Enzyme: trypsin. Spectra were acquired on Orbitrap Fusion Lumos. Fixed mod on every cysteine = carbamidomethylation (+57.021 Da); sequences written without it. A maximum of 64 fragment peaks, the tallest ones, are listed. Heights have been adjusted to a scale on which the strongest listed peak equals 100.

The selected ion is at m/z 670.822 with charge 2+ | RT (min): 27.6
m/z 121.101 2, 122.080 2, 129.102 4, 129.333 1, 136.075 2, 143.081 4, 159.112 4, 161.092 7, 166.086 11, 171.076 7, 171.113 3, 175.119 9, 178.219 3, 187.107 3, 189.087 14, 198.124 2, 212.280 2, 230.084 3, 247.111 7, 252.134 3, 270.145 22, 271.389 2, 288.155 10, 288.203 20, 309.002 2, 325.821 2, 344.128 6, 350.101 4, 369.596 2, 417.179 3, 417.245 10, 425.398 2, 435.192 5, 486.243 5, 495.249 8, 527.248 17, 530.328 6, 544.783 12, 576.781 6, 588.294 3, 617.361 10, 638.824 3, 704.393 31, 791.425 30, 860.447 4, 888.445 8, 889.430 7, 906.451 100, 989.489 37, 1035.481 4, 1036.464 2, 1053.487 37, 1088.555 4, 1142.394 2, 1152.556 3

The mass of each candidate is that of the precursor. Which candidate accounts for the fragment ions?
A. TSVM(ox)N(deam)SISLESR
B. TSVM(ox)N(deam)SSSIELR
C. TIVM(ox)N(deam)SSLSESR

The answer is B.

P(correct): 0.99
Peak labels:
| m/z | ion |
|---|---|
| 906.451 | y8 |
| 989.489 | y9-CH4SO |
| 1053.487 | y9 |
| 704.393 | y6 |
| 791.425 | y7 |
| 270.145 | b3-H2O |
| 288.203 | y2 |
| 527.248 | y9²⁺ |
| 189.087 | b2 |
| 544.783 | y10-CH4SO²⁺ |
| 617.361 | y5 |
| 417.245 | y3 |
| 288.155 | b3 |
| 175.119 | y1 |
| 495.249 | y9-CH4SO²⁺ |
| 888.445 | y8-H2O |
| 161.092 | a2 |
| 247.111 | int VM(ox) |
| 171.076 | b2-H2O |
| 889.430 | y8-NH3 |
| 530.328 | y4 |
| 576.781 | y10²⁺ |
| 435.192 | b4 |
| 1088.555 | y10-CH4SO |
| 1035.481 | y9-H2O |
| 159.112 | int SV-CO |
| 350.101 | int M(ox)N(deam)S |
| 638.824 | precursor-CH4SO²⁺ |
| 417.179 | b4-H2O |
| 187.107 | int SV |
| 1152.556 | y10 |
| 1036.464 | y9-NH3 |